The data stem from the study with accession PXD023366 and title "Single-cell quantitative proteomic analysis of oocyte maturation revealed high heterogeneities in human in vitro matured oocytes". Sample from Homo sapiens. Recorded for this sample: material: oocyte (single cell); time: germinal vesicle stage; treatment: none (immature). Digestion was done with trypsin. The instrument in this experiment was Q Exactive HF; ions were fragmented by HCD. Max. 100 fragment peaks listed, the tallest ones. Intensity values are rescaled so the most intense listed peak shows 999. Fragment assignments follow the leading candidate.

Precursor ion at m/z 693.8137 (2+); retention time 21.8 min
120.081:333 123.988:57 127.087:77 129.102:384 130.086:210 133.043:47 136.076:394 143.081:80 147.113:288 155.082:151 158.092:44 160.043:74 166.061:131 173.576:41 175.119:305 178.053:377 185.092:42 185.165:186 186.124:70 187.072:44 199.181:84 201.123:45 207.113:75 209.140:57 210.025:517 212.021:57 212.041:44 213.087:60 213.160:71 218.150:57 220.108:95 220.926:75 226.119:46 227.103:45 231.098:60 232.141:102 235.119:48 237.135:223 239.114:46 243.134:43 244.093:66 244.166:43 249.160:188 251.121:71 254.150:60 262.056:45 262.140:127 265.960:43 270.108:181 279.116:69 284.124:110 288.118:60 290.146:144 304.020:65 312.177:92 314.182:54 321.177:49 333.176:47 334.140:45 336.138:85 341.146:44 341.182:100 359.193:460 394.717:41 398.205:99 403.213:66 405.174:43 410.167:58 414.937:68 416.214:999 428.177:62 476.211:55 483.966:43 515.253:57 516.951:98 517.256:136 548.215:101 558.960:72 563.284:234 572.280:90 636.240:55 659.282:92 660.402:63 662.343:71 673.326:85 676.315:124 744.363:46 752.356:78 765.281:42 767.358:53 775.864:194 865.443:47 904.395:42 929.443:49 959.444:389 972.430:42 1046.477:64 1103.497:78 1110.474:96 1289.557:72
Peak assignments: 175.119 [y1], 403.213 [y3], 517.256 [y4], 959.444 [y8], 1046.477 [y9], 1103.497 [y10], 1289.557 [y12], 155.082 [b2], 284.124 [b3], 341.146 [b4], 428.177 [b5], 158.092 [y1-NH3], 410.167 [b5-H2O], 127.087 [a2]
Peptide candidates:
1. PGEGSPMVDNPMR - 90%
Modified residues: none; Elemental formula: C56H91N17O20S2; Matched intensity: 14%; Backbone bonds with an ion: 8 of 12; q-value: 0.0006; Protein match: E3 ubiquitin-protein ligase UHRF1 (UHRF1, Q96T88); Residues: 283-295; Species: Homo sapiens; Observed mass: 1385.613 Da; Order not fixed by the main ion series: P6-D9, P11-M12